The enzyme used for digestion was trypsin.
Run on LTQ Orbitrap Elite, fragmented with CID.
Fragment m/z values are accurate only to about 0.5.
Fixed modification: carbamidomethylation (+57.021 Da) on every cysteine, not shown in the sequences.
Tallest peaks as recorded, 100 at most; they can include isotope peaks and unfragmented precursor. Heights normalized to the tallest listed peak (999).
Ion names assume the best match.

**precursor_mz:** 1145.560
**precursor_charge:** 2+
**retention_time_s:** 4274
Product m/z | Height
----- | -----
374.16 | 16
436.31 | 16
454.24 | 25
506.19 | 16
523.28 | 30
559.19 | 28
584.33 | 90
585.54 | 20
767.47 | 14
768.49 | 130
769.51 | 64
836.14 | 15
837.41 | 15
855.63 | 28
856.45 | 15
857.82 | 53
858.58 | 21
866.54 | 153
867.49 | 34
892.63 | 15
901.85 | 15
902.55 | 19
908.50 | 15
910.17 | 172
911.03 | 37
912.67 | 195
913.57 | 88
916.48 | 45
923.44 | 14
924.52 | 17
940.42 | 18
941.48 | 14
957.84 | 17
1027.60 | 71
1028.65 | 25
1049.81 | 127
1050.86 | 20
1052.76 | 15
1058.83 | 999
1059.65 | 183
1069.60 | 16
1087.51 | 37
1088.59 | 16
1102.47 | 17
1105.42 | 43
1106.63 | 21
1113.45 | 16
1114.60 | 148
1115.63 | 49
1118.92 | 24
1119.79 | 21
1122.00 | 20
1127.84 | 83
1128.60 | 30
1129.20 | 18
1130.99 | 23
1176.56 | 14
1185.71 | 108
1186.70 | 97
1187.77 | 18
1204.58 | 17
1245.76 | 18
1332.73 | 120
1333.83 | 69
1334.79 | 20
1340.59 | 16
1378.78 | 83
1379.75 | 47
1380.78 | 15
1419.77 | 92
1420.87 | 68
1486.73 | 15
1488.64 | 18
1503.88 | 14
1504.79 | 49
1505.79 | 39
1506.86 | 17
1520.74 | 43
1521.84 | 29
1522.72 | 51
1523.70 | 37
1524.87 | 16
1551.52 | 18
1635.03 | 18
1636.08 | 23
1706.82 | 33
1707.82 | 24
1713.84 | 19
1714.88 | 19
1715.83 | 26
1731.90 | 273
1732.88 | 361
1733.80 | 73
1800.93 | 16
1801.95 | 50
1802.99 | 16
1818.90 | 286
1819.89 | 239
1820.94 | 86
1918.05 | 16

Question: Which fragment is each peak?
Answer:
584.33 y_6+
768.49 y_8+
855.63 y_9+
912.67 y_10+
1027.60 y_11+
1114.60 y_12+
1185.71 y_13+
1332.73 y_14+
1419.77 y_15+
1520.74 y_16+
1731.90 y_18+
866.54 y_18++
1818.90 y_19+
910.17 y_19++
1058.83 y_22++
559.19 b_6+
1105.42 b_11+
1176.56 b_12+
1378.78 b_14+
1522.72 b_16+
1706.82 b_18+
1801.95 y_19-NH3+
1049.81 y_22-H2O++
454.24 b_5-H2O+
1087.51 b_11-H2O+
1504.79 b_16-H2O+
769.51 y_8+ 13C
856.45 y_9+ 13C
913.57 y_10+ 13C
1028.65 y_11+ 13C
1115.63 y_12+ 13C
1186.70 y_13+ 13C
1333.83 y_14+ 13C
1379.75 b_14+ 13C
1420.87 y_15+ 13C
1521.84 y_16+ 13C
1523.70 b_16+ 13C
1707.82 b_18+ 13C
1732.88 y_18+ 13C
1802.99 y_19-NH3+ 13C
1819.89 y_19+ 13C

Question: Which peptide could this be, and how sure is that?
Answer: SSPSISPNTSFASDGSPSPLGGLK
Probability correct: 0.99

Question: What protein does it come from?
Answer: 5'-3' exoribonuclease (Xrn2, A6K799), residues 470 to 493 (other genes whose proteins hold it: 1).